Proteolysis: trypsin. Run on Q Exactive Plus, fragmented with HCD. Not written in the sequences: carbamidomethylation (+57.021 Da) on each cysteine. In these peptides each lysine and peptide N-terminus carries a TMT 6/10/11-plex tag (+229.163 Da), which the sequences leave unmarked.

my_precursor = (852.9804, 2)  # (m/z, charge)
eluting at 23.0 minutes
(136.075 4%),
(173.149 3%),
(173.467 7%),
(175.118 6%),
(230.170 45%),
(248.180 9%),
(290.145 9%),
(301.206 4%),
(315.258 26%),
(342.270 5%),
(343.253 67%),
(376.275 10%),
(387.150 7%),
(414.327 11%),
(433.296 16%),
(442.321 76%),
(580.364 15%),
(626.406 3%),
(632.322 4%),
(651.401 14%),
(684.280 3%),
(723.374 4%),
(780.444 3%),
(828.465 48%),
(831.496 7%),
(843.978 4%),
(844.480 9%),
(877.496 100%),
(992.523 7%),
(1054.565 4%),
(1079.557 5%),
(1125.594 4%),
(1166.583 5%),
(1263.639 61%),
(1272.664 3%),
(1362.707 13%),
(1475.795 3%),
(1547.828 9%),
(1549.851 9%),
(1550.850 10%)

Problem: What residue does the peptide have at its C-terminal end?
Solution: Lysine, i.e. K.

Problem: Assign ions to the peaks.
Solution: 877.496: y6; 442.321: b2; 343.253: b1; 1263.639: y10; 828.465: b6; 230.170: cleaved tag; 315.258: a1; 433.296: y2; 580.364: y3; 651.401: y4; 1362.707: y11; 414.327: a2; 376.275: y1; 387.150: int(PSSD); 992.523: y7; 1079.557: y8; 1166.583: y9; 1054.565: b8; 1125.594: b9; 632.322: y10^2; 843.978: precursor-H2O^2; 626.406: b4; 1272.664: b10; 780.444: y5

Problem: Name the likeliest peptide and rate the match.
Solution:
#1 IVPSSDPEAFGK (prob. 99%)

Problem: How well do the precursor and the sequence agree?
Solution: The theoretical value, m/z 852.9823, yields a relative error of -2.2 ppm.

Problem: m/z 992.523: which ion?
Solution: For m/z 992.523, the assignment is y7: the last 7 residues (DPEAFGK), charge 1+.